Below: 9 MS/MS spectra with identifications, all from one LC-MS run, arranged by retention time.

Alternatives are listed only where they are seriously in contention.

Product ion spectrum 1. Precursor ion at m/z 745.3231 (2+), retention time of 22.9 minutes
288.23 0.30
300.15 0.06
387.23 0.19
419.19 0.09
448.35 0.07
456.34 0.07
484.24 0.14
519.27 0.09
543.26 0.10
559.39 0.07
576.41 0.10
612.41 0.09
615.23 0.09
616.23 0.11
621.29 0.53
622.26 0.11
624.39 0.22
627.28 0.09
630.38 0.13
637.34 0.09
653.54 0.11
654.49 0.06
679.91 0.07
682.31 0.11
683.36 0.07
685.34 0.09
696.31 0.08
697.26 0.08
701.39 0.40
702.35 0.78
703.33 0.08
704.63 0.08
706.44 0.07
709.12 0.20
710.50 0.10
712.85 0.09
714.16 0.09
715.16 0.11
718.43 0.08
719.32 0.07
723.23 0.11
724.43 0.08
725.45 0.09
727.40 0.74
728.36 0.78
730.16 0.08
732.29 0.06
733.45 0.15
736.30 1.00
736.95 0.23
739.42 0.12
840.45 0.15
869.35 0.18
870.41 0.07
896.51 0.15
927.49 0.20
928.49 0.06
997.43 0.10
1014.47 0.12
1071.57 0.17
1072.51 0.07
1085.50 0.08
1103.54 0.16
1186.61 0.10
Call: EISYTC[Carbamidomethyl]DPHPDR
Assignment confidence: very strong, 99%
Competing matches: n/a
Elemental formula: C62H92N18O23S
Measured neutral mass: 1488.632 Da
Residues the ladder does not order: E1-I2, S3-Y4, C6-D7, P8-H9, P10-R12
Assignments: 387.23 [y3], 621.29 [y5], 622.26 [y5 isotope], 624.39 [y10++], 718.43 [y6-H2O], 869.35 [b7], 870.41 [b7 isotope], 896.51 [y7], 997.43 [y8], 1085.50 [b9-H2O], 1103.54 [b9]

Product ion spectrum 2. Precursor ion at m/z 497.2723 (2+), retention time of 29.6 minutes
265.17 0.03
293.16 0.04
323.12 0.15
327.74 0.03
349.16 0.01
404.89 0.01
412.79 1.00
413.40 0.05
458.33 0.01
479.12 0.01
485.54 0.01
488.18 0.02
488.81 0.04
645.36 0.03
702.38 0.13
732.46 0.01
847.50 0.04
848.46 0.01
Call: RDFLLSDK
Assignment confidence: strong, 90%
Competing matches: n/a
Elemental formula: C44H72N12O14
Measured neutral mass: 992.530 Da
Residues the ladder does not order: R1-L5
Assignments: 323.12 [b5++], 349.16 [y3], 488.18 [precursor-H2O++], 645.36 [b5], 732.46 [b6], 847.50 [b7], 848.46 [b7 isotope]

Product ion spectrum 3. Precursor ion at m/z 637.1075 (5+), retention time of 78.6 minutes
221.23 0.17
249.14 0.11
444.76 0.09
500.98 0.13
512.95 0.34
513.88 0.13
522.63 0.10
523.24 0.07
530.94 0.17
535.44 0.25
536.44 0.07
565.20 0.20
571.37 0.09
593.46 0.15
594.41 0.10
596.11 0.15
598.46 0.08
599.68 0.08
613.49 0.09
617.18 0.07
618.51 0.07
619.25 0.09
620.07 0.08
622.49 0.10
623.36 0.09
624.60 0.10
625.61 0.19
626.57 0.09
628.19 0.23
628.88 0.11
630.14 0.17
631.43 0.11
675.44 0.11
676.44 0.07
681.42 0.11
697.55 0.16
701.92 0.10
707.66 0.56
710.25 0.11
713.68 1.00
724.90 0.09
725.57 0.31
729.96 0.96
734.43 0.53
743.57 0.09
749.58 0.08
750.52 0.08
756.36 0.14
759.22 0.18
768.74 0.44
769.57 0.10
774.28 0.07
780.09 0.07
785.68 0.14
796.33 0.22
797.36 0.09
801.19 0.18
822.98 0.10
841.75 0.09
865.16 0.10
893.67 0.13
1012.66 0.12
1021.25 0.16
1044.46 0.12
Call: TFEAC[Carbamidomethyl]HVAGAPPGTGQDNWLQTHFVERR
Assignment confidence: strong, 90%
Competing matches: n/a
Elemental formula: C139H205N43O42S
Measured neutral mass: 3180.501 Da
Residues the ladder does not order: T1-F2, E3-V7, G9-A10, P12-T14, N18-W19, L20-R28
Assignments: 249.14 [b2], 571.37 [b11++], 593.46 [y9++], 713.68 [y18+++], 743.57 [y11++], 756.36 [y20+++], 780.09 [y21+++], 801.19 [y12++], 865.16 [y13++], 893.67 [y14++], 1021.25 [y17++], 1044.46 [b10]

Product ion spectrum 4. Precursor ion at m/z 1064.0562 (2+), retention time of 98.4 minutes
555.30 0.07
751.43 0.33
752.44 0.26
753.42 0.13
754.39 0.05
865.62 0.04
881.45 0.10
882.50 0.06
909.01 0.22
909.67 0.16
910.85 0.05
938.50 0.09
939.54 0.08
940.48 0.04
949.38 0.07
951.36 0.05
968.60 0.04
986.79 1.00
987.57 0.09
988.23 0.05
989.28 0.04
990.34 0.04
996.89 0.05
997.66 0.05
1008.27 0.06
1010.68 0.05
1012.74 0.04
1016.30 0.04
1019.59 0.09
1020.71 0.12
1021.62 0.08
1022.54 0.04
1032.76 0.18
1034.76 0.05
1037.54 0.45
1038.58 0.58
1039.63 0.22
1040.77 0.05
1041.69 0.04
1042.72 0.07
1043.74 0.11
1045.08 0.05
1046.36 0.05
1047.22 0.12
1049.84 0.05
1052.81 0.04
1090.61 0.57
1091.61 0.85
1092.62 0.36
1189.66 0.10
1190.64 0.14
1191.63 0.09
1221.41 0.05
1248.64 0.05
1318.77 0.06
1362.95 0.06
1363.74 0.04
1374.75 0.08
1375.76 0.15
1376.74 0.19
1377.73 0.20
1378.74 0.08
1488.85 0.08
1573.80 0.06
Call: GVPEGAELGQVPLEPVGPPER
Assignment confidence: strong, 90%
Competing matches: n/a
Elemental formula: C94H151N25O31
Measured neutral mass: 2126.098 Da
Residues the ladder does not order: G1-L8, G9-Q10, P12-E14, P15-V16, G17-R21
Assignments: 555.30 [y5], 751.43 [y7], 753.42 [b8], 754.39 [b8 isotope], 938.50 [b10], 1019.59 [b11-H2O], 1037.54 [b11], 1090.61 [y10], 1189.66 [y11], 1374.75 [y13], 1376.74 [b14], 1377.73 [b14 isotope]

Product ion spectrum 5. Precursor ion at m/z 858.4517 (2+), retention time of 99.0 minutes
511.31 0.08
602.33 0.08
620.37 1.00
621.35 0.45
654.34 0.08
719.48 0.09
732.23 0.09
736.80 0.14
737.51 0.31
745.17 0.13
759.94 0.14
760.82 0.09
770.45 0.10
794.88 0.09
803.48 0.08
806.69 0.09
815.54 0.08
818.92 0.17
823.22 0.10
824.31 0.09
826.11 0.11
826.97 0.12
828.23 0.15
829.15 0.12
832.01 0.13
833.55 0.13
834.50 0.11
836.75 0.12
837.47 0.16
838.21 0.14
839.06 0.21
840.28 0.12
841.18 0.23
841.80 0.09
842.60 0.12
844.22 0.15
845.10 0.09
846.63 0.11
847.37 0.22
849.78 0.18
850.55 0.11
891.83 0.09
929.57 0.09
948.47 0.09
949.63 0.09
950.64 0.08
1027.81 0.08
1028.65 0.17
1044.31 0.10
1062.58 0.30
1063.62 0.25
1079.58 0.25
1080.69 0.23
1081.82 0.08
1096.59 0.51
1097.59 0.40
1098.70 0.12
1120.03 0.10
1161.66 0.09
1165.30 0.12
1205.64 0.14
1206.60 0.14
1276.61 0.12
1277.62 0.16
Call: INVLDVNDNVPTFQK
Assignment confidence: very strong, 99%
Competing matches: n/a
Elemental formula: C76H122N20O25
Measured neutral mass: 1714.889 Da
Residues the ladder does not order: I1-N2, V3-L4, P11-K15
Assignments: 602.33 [y5-H2O], 620.37 [y5], 621.35 [y5 isotope], 654.34 [b6], 719.48 [y6], 745.17 [y13++], 833.55 [y7], 849.78 [precursor-H2O++], 948.47 [y8], 1062.58 [y9], 1063.62 [y9 isotope], 1079.58 [b10-NH3], 1096.59 [b10], 1097.59 [b10 isotope], 1161.66 [y10], 1276.61 [y11], 1277.62 [b12-NH3]

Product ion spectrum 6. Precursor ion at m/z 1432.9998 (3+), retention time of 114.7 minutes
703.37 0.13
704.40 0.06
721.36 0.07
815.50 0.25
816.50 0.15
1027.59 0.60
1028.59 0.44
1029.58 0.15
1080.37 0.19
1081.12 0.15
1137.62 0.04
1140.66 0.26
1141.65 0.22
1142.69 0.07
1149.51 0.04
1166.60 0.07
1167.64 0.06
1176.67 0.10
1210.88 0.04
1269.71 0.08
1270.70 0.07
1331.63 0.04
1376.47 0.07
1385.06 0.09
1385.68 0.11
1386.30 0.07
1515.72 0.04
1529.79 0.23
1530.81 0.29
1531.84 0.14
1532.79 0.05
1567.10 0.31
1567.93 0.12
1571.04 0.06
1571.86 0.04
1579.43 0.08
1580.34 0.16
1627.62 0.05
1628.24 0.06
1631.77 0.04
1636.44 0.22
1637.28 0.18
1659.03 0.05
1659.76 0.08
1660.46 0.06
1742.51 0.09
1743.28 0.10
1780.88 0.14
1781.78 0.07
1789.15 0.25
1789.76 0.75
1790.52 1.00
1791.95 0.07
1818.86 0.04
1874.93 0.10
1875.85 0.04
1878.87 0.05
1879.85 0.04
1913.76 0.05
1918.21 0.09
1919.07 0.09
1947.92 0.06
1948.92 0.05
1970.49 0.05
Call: YGSGVSGIPYGQPKQENDFNPDEC[Carbamidomethyl]QPYELPDGSVVINAR
Assignment confidence: strong, 90%
Competing matches: n/a
Elemental formula: C187H278N50O65S
Measured neutral mass: 4295.978 Da
Residues the ladder does not order: Y1-I8, P9-Y10, G11-Q12, P13-D18, F19-N20, P21-Q25, P26-Y27, P30-D31, G32-R39
Assignments: 703.37 [b8-H2O], 704.40 [b8-H2O isotope], 721.36 [b8], 815.50 [y8], 816.50 [y8 isotope], 1027.59 [y10], 1028.59 [y10 isotope], 1080.37 [y19++], 1140.66 [y11], 1141.65 [y11 isotope], 1149.51 [b12-NH3], 1166.60 [b12], 1167.64 [b12 isotope], 1210.88 [y21++], 1269.71 [y12], 1270.70 [y12 isotope], 1385.06 [b25++], 1529.79 [y14], 1579.43 [b28++], 1631.77 [b16-NH3], 1659.03 [y29++], 1789.15 [y31++]

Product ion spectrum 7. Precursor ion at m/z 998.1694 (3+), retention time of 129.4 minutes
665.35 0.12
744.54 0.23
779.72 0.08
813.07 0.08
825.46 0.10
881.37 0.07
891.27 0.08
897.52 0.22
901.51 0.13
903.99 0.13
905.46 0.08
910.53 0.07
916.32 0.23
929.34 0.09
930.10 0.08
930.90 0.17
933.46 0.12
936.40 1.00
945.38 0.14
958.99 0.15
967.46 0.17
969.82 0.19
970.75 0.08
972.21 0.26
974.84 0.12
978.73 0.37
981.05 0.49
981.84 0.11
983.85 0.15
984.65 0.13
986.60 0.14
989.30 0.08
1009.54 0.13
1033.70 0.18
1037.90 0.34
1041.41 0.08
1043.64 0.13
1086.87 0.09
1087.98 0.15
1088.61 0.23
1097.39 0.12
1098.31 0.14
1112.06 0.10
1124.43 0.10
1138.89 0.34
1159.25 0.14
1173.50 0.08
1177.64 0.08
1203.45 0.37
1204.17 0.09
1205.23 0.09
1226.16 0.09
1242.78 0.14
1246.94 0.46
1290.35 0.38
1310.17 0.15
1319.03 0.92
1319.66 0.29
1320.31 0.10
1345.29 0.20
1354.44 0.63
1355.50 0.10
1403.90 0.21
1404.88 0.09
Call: SVVAGSSETTLEC[Carbamidomethyl]IASARPVEDLSVTWK
Assignment confidence: very strong, 99%
Competing matches: n/a
Elemental formula: C128H210N34O46S
Measured neutral mass: 2991.486 Da
Residues the ladder does not order: S1-V2, E12-I14, A15-R18, V20-K28
Assignments: 744.54 [b15-H2O++ or y13++], 779.72 [y14++], 901.51 [b10-H2O or b18-H2O++], 910.53 [b18++], 936.40 [y26+++], 958.99 [b19++], 981.05 [y17++], 1037.90 [y18++], 1087.98 [y19++], 1138.89 [y20++], 1173.50 [y10], 1203.45 [y21++], 1246.94 [y22++], 1290.35 [y23++], 1319.03 [y24++], 1354.44 [y25++], 1403.90 [y26++]

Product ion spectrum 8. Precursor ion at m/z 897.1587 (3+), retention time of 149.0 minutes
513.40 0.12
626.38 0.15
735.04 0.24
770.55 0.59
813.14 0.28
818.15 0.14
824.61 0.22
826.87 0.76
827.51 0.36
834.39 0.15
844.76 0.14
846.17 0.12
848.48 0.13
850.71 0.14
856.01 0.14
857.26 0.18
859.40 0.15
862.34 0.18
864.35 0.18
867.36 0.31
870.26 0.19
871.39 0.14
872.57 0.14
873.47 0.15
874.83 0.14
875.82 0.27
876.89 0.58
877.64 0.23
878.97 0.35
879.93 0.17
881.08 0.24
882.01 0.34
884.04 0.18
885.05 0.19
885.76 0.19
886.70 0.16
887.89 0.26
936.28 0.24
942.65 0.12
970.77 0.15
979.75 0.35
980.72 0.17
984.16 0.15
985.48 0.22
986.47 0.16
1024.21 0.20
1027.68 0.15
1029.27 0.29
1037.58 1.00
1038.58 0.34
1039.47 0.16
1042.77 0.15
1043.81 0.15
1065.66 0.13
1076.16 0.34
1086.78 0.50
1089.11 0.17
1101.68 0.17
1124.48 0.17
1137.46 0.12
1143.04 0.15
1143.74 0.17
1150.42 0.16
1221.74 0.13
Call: AFWLDVSHNRLEALPNSLLAPLGR
Assignment confidence: very strong, 99%
Competing matches: n/a
Elemental formula: C123H193N35O33
Measured neutral mass: 2688.454 Da
Residues the ladder does not order: A1-L4, N9-E12, P15-L18, A20-R24
Assignments: 513.40 [y5], 626.38 [y6], 735.04 [b12++], 770.55 [b13++], 826.87 [b14++], 867.36 [y16++], 936.28 [y17++], 979.75 [y18++], 1029.27 [y19++], 1037.58 [y10], 1038.58 [y10 isotope], 1086.78 [y20++], 1089.11 [b19++], 1221.74 [y12]

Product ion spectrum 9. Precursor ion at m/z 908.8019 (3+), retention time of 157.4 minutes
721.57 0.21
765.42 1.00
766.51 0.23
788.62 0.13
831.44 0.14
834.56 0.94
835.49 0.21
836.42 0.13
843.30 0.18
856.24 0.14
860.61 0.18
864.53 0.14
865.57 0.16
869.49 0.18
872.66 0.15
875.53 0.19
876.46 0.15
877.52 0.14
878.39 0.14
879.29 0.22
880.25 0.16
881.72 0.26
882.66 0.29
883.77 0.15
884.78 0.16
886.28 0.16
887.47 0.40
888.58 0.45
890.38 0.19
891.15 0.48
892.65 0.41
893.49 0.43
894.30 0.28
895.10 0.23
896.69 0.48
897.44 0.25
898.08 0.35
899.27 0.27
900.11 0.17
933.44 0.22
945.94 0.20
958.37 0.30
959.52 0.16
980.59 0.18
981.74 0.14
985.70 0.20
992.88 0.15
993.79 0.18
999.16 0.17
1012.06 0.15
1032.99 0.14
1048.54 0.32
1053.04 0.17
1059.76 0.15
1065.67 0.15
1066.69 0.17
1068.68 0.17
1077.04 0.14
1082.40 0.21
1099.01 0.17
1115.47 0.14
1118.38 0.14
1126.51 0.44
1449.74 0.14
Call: GLVLQPLLPQTQDSWDPAPPPSDPGV
Assignment confidence: strong, 90%
Competing matches: n/a
Elemental formula: C124H190N30O39
Measured neutral mass: 2723.384 Da
Residues the ladder does not order: G1-L7, P9-Q10, T11-W15, S22-V26
Assignments: 721.57 [b7], 765.42 [y8], 766.51 [y8 isotope], 834.56 [b8], 835.49 [b8 isotope], 836.42 [y9], 887.47 [b16-H2O++], 896.69 [b16++], 933.44 [y10], 980.59 [b18++], 1048.54 [y11], 1059.76 [b10], 1126.51 [b21++]

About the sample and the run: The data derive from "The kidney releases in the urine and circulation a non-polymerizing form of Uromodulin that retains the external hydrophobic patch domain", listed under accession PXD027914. The sample derives from Homo sapiens. The study asks whether a non-polymerizing form of uromodulin that keeps the external hydrophobic patch (THP+EHP) exists in urine and serum. Uromodulin was immunoprecipitated from human urine (after removing polymerizing THP) or from serum and digested with trypsin or chymotrypsin to map its C terminus by LC-MS/MS with different fragmentation modes. Sample details: method: Orbitrap Fusion Lumos, trypsin digest, CID. The digest was prepared with trypsin. How were the ions fragmented? By CID. Fragment masses are of low resolution, good to about 0.5 m/z.